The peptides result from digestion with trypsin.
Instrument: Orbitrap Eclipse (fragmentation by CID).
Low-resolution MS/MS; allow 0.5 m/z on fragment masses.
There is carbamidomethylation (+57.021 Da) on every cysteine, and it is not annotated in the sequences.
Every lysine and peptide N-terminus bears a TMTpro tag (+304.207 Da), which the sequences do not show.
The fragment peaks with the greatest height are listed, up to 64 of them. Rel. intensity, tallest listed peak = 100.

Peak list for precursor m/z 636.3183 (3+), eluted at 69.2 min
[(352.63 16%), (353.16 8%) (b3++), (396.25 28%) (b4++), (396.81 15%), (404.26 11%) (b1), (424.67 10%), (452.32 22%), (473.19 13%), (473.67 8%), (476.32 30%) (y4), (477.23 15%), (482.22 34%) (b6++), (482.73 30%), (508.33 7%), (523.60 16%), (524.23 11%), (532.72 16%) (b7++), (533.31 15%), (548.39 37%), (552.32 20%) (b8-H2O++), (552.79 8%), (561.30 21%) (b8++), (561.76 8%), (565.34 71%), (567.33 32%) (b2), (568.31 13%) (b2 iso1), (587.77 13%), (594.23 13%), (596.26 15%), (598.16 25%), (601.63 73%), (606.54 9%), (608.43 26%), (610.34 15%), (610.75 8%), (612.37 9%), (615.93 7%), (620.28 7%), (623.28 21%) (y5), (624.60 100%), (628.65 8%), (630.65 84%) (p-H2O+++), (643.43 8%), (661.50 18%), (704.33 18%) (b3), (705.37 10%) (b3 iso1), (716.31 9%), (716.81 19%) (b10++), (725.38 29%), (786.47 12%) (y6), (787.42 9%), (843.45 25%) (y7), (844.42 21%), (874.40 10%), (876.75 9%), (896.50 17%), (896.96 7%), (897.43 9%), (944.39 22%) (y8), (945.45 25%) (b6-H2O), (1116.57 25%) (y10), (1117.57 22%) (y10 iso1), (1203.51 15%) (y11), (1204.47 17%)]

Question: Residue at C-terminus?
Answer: Arginine [R].

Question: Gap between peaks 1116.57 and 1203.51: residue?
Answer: A difference of 86.94 is observed; it matches serine (S), residue mass 87.03.

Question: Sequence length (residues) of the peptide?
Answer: Peptide length = 14 residues.

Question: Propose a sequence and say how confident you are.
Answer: {"VYHSGDTGYFPGFR": "near certain, 99%"}

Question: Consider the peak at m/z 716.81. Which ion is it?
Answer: Ion: b10++. m/z: 716.81. Corresponds to the first 10 residues (VYHSGDTGYF), charge 2+.

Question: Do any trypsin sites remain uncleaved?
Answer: None.

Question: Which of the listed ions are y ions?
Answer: y4, y5, y6, y7, y8, y10 and y11.

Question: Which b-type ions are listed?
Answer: b1, b2, b3, b4, b6, b7, b8 and b10.